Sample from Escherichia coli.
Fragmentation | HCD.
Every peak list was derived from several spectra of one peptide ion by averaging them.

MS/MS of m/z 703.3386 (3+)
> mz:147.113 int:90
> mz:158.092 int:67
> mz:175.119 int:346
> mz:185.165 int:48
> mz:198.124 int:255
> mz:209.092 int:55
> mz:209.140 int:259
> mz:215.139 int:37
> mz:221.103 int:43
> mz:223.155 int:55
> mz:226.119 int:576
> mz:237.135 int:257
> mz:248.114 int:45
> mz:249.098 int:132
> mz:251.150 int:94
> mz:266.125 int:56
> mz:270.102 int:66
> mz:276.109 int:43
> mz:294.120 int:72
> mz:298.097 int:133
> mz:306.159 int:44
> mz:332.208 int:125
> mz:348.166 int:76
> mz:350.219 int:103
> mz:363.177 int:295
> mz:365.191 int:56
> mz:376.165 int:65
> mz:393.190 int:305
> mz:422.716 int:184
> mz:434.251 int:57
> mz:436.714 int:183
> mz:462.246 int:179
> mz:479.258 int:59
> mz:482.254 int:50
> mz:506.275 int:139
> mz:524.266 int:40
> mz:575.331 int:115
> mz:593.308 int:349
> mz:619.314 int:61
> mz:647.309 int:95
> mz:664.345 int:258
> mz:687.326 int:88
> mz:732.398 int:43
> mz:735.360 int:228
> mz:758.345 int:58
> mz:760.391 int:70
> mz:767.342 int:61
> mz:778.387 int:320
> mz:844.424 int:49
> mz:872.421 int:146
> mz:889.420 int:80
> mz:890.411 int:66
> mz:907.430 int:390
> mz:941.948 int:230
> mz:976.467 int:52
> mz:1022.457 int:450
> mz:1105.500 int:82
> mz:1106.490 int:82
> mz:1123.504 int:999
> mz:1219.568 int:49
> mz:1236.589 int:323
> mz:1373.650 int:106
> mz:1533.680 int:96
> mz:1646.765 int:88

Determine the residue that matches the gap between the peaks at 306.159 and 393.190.
They sit 87.031 apart, and that matches serine (S) (residue mass 87.032).

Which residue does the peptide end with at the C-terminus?
The residue is arginine (R).

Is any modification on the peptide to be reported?
Yes, record carbamidomethylation on C6.

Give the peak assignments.
175.119 -> y1, 306.159 -> y2, 393.190 -> y3, 506.275 -> y4, 593.308 -> y5, 664.345 -> y6, 778.387 -> y7, 907.430 -> y8, 1022.457 -> y9, 1123.504 -> y10, 1236.589 -> y11, 1373.650 -> y12, 687.326 -> y12++, 1533.680 -> y13, 767.342 -> y13++, 1646.765 -> y14, 941.948 -> y16++, 226.119 -> b2, 363.177 -> b3, 462.246 -> b4, 575.331 -> b5, 735.360 -> b6, 872.421 -> b7, 436.714 -> b7++, 158.092 -> y1-NH3, 376.165 -> y3-NH3, 889.420 -> y8-H2O, 890.411 -> y8-NH3, 1105.500 -> y10-H2O, 1219.568 -> y11-NH3, 209.092 -> b2-NH3, 198.124 -> a2, 434.251 -> a4, 844.424 -> a7, 209.140 -> int(HV-CO), 215.139 -> int(LT), 223.155 -> int(HL-CO), 237.135 -> int(HV), 251.150 -> int(HL), 266.125 -> int(QH), 270.102 -> int(C(cam)H-CO), 298.097 -> int(C(cam)H), 350.219 -> int(HVI), 365.191 -> int(QHV), 524.266 -> int(IC(cam)HL), 1106.490 -> y10-H2O isotope

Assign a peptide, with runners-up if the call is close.
PQHVIC(cam)HLTDENASISMR (prob. 99%)

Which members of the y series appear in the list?
y1, y2, y3, y4, y5, y6, y7, y8, y9, y10, y11, y12, y13, y14 and y16.

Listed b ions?
b2, b3, b4, b5, b6 and b7.